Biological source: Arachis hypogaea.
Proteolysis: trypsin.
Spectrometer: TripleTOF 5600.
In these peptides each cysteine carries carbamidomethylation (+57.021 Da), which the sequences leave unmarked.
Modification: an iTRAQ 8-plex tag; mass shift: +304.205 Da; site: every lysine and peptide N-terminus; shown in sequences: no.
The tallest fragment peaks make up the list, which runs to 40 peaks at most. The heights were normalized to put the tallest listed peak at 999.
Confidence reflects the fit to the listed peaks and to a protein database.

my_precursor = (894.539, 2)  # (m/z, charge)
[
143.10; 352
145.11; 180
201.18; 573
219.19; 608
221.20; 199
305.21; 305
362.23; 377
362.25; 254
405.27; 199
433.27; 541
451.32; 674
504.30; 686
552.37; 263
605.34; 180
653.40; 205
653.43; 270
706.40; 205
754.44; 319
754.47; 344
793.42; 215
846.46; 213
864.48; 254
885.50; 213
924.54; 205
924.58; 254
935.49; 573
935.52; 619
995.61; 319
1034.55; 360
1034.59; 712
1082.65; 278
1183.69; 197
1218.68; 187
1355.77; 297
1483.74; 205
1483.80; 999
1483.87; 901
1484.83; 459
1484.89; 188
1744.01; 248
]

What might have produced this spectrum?
* GAATTSAAVTTTK (confidence 0.99)

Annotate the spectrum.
[(1034.59, "b9"), (504.30, "b3"), (451.32, "y1"), (935.52, "b8"), (433.27, "b2"), (754.47, "y4"), (995.61, "y7"), (1355.77, "y11"), (1082.65, "y8"), (653.43, "y3"), (552.37, "y2"), (864.48, "b7"), (924.58, "y6"), (846.46, "b7-H2O"), (885.50, "parent-H2O++"), (706.40, "b5"), (405.27, "a2"), (1183.69, "y9"), (1218.68, "b11-H2O")]

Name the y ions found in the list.
y1, y2, y3, y4, y6, y7, y8, y9 and y11.

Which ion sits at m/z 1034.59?
The identity of the m/z 1034.59 peak is b9: the first 9 residues (GAATTSAAV), charge 1+.